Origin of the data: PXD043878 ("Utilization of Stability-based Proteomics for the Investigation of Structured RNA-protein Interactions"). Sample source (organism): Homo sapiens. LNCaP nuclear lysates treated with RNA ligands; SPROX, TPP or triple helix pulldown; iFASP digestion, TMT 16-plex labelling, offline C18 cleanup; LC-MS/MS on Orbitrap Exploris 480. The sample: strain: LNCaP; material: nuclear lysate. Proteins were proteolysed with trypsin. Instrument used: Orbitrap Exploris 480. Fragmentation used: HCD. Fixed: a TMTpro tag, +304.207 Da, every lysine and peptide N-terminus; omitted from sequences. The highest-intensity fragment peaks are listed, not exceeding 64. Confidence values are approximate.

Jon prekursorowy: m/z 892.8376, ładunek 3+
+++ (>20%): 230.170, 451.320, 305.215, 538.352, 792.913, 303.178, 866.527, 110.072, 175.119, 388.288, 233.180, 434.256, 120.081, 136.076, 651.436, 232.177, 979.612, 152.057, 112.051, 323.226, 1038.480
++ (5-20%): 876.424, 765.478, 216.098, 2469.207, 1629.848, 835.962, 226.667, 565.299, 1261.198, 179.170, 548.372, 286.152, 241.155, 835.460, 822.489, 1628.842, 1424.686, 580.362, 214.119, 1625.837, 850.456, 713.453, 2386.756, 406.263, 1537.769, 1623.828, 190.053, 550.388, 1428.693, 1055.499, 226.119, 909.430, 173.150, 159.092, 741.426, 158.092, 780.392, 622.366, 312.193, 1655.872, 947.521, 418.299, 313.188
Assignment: EMTNEEKNIITNLSK
Confidence: 0.99
Calculated monoisotopic mass: 2675.4986 Da | Precursor mass error: -2.8 ppm | Explained intensity: 35% | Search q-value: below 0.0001 | Protein's organism: Homo sapiens | Observed mass: 2675.491 Da | Order taken from the database: T3-N4, K7-N8
Ion assignments:
  451.32 y1
  538.35 y2
  651.44 y3
  765.48 y4
  866.53 y5
  979.61 y6
  434.26 b1
  565.30 b2
  780.39 b4
  909.43 b5
  1038.48 b6
  792.91 b8^2+
  947.52 b11-18^2+
  406.26 a1
  305.22 cleaved tag